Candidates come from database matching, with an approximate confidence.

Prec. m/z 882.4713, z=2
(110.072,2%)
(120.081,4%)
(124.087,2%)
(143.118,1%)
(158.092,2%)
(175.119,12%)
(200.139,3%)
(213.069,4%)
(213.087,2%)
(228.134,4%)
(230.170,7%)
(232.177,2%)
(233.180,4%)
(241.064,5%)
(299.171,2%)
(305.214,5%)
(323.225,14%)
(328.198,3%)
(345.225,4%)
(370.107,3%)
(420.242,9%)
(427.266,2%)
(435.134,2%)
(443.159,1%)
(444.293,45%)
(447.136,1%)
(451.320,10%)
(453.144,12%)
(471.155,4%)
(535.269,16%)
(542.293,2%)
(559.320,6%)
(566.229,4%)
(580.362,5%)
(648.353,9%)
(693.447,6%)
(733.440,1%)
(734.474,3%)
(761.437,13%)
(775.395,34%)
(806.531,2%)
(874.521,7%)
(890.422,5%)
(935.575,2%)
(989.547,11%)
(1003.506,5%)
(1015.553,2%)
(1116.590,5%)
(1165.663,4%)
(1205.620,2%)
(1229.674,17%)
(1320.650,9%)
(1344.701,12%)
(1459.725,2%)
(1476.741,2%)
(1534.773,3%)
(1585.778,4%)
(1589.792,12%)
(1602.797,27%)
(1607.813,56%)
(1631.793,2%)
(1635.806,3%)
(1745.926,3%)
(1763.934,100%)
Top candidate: [+304.2071]-DDLLIDSEDVGIR 99%
Modified residues: a TMTpro tag on the N-terminus
Precursor error: +0.4 ppm
Explained intensity: 60%
Cleavages seen: 11 of 12
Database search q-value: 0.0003
Source protein: Myosin-binding protein C, cardiac-type (LOC103059827, A0A9F2QZM3)
Protein positions: 322-334
Species: Python bivittatus
Residues the ladder does not order: S7-E8
Labelled peaks:
175.119: y1
345.225: y3
444.293: y4
559.320: y5
775.395: y7
890.422: y8
1003.506: y9
1116.590: y10
1229.674: y11
1344.701: y12
420.242: b1
535.269: b2
648.353: b3
761.437: b4
874.521: b5
989.547: b6
1205.620: b8
1320.650: b9
1476.741: b11
158.092: y1-NH3
328.198: y3-NH3
427.266: y4-NH3
542.293: y5-NH3
733.440: a4
1763.934: prec
447.136: int(DSED)
305.214: whole tag

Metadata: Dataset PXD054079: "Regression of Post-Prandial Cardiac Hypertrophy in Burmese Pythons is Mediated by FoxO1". Sample organism: Python bivittatus. Proteins were subjected to digestion with trypsin. Spectra were acquired on Q Exactive HF-X. The software merged each recognised isotope cluster into one peak at charge 1.